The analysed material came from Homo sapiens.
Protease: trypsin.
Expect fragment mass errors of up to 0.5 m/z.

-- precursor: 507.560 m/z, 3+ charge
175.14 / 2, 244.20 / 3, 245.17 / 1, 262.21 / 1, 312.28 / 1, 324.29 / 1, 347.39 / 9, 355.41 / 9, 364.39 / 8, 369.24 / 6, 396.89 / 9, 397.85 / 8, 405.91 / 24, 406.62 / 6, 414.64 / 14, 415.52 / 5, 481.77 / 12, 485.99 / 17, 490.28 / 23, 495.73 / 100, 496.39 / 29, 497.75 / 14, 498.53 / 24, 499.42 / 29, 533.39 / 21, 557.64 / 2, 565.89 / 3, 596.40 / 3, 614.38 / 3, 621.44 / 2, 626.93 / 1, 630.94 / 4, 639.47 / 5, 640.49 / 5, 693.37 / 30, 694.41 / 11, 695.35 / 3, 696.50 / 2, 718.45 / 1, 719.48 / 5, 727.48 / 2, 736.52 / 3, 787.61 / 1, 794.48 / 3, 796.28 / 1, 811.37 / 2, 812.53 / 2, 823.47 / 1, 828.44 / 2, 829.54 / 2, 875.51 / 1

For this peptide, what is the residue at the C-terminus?
K, that is, lysine.

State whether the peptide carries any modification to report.
Reportable modification: yes; oxidation on M5, carbamidomethylation on C9 and oxidation on M12.

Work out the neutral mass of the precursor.
Mass (neutral) 1519.658 Da, computed as (m/z − 1.00728) × 3.

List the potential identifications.
GAHIM[Oxidation]NSTC[Carbamidomethyl]AAM[Oxidation]PK
Match confidence: 99%

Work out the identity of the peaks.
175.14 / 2 unassigned, 244.20 / 3 y2, 245.17 / 1 unassigned, 262.21 / 1 unassigned, 312.28 / 1 unassigned, 324.29 / 1 unassigned, 347.39 / 9 y6 2+, 355.41 / 9 b7-H2O 2+, 364.39 / 8 b7 2+, 369.24 / 6 unassigned, 396.89 / 9 unassigned, 397.85 / 8 unassigned, 405.91 / 24 b8-H2O 2+, 406.62 / 6 unassigned, 414.64 / 14 b8 2+, 415.52 / 5 unassigned, 481.77 / 12 unassigned, 485.99 / 17 b9-H2O 2+, 490.28 / 23 unassigned, 495.73 / 100 unassigned, 496.39 / 29 unassigned, 497.75 / 14 unassigned, 498.53 / 24 y9 2+, 499.42 / 29 unassigned, 533.39 / 21 y5, 557.64 / 2 unassigned, 565.89 / 3 b11 2+, 596.40 / 3 unassigned, 614.38 / 3 unassigned, 621.44 / 2 unassigned, 626.93 / 1 unassigned, 630.94 / 4 unassigned, 639.47 / 5 b12 2+, 640.49 / 5 unassigned, 693.37 / 30 y6, 694.41 / 11 y6 M+1, 695.35 / 3 unassigned, 696.50 / 2 unassigned, 718.45 / 1 unassigned, 719.48 / 5 unassigned, 727.48 / 2 b7, 736.52 / 3 unassigned, 787.61 / 1 unassigned, 794.48 / 3 y7, 796.28 / 1 unassigned, 811.37 / 2 unassigned, 812.53 / 2 unassigned, 823.47 / 1 unassigned, 828.44 / 2 b8, 829.54 / 2 unassigned, 875.51 / 1 unassigned

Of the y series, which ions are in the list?
y2, y5, y6, y7 and y9.

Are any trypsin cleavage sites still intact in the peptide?
It has none.

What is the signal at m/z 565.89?
m/z: 565.89 | Ion: b11 2+ | Description: the first 11 residues (GAHIMNSTCAA), charge 2+